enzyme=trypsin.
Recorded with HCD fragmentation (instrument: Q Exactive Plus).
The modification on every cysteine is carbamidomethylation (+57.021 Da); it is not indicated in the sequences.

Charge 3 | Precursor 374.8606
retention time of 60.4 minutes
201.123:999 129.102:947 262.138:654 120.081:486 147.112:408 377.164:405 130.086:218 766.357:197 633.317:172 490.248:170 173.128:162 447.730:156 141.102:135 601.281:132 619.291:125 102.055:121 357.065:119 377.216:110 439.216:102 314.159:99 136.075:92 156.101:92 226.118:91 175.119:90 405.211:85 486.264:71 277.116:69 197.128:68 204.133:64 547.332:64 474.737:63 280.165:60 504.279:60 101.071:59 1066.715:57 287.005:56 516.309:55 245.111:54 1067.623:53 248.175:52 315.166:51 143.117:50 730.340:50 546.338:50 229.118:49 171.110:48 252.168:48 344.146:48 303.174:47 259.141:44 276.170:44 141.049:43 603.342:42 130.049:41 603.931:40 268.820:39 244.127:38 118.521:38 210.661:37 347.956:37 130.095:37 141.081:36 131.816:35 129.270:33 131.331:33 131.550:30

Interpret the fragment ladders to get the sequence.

The 3+ precursor at m/z 374.8606 corresponds to a neutral mass of 1121.560 Da.

y-ion series, C-terminus onward, starting at 19.018 (water plus a proton):
y1 147.112: +128.094 = K
y2 262.138: +115.026 = D
y3 377.164: +115.026 = D
y4 490.248: +113.084 = L/I
y5 619.291: +129.043 = E
y6 766.357: +147.066 = F
Interval from the last y ion to the full peptide (MH+): 356.21 = residues left unassigned

b ions: N-terminus first, starting mass one proton (1.007):
b2 229.118: +228.111 = possibly D + L/I, or E + V, or M + P (order not shown)
b4 504.279: +275.161 = possibly F + K (order not shown)
b5 633.317: +129.038 = E

Given the precursor mass, the b ion at 229.118 and the y ion at 766.357 break bonds that are 128.10 apart: K

Combined: {228.111}KFELDDK. These steps give only the mass of each gap. Leu and Ile weigh the same, so both are written L.

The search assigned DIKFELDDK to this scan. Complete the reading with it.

228.111 = DI (calculated 228.111)
The whole peptide comes to 1121.560 Da, against 1121.560 measured.

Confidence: 99%
Interpreted peaks: 102.055 = imm E | 120.081 = imm F | 129.102 = y1-H2O | 130.086 = y1-NH3 | 147.112 = y1 | 201.123 = a2 | 229.118 = b2 | 244.127 = y2-H2O | 245.111 = y2-NH3 | 248.175 = int KF-CO | 262.138 = y2 | 276.170 = int KF | 277.116 = int FE | 344.146 = int LDD | 377.164 = y3 | 405.211 = int KFE | 439.216 = y7-NH3²⁺ | 447.730 = y7²⁺ | 486.264 = b4-H2O | 490.248 = y4 | 504.279 = b4 | 601.281 = y5-H2O | 619.291 = y5 | 633.317 = b5 | 766.357 = y6